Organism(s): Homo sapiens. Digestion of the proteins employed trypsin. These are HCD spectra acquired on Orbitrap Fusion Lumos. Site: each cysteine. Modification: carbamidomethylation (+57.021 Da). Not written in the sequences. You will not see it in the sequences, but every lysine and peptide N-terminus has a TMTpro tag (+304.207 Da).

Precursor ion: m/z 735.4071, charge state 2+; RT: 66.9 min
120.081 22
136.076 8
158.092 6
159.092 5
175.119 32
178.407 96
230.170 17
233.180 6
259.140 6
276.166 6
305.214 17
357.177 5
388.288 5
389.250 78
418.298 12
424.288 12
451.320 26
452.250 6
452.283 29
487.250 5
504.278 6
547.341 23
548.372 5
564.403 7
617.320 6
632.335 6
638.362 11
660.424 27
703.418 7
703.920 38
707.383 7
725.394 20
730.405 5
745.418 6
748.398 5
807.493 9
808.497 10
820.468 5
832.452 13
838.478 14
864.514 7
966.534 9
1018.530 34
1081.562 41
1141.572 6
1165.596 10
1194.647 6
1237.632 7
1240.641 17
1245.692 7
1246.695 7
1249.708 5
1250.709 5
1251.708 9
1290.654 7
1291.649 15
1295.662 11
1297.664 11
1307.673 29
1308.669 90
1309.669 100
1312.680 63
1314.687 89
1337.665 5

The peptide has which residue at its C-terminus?
Arginine, R.

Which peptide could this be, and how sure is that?
1. FWSLQDLTR (near certain)

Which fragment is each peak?
120.081	immonium F
158.092	y1-NH3
159.092	immonium W
175.119	y1
259.140	y2-NH3
276.166	y2
305.214	cleaved tag
357.177	internal LQD
389.250	y3
424.288	a1
452.283	b1
487.250	y4-NH3
504.278	y4
632.335	y5
638.362	b2
707.383	b3-H2O
725.394	b3
745.418	y6
820.468	b4-H2O
832.452	y7
838.478	b4
966.534	b5
1018.530	y8
1081.562	b6
1194.647	b7

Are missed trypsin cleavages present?
No site was missed.

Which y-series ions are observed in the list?
y1, y2, y3, y4, y5, y6, y7 and y8.

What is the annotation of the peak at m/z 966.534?
The peak at m/z 966.534 is b5: the first 5 residues (FWSLQ), charge 1+.

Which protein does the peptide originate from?
Ras-responsive element-binding protein 1 (RREB1, Q92766), residues 1521 to 1529.